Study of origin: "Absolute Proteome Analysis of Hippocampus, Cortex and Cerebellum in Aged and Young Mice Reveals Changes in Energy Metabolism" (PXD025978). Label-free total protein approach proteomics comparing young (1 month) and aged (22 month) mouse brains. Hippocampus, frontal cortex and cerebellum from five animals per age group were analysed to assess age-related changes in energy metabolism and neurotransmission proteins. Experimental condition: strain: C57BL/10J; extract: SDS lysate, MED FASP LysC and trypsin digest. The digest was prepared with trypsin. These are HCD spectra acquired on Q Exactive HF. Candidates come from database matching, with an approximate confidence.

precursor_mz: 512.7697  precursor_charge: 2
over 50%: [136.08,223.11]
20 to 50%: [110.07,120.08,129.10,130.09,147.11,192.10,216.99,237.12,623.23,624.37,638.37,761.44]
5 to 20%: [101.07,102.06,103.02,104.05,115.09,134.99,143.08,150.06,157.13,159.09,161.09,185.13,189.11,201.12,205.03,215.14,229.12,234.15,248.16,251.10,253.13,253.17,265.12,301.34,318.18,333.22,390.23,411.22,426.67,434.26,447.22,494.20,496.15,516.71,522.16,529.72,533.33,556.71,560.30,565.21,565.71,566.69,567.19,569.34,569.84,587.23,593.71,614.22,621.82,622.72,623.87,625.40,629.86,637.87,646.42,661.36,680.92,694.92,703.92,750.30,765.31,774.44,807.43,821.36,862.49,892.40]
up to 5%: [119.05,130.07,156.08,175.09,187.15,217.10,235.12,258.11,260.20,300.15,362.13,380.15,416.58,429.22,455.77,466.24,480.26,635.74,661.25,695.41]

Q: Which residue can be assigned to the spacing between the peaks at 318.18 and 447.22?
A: The two peaks differ by 129.04; this matches glutamate (E), residue mass 129.04.

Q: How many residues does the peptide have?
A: It has 9 residues.

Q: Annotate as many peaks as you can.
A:
y1 +K: 147.11
y3 +NG: 318.18
y4 +E: 447.22
y5 +L: 560.30
y7 +LT: 774.44
b2 +SY: 251.10
y1-H2O: 129.10
y1-NH3: 130.09
a2: 223.11
imm(E): 102.06
imm(Y): 136.08

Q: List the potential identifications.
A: SYLTLENGK
Certainty: very high

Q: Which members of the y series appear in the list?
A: y1, y3, y4, y5 and y7.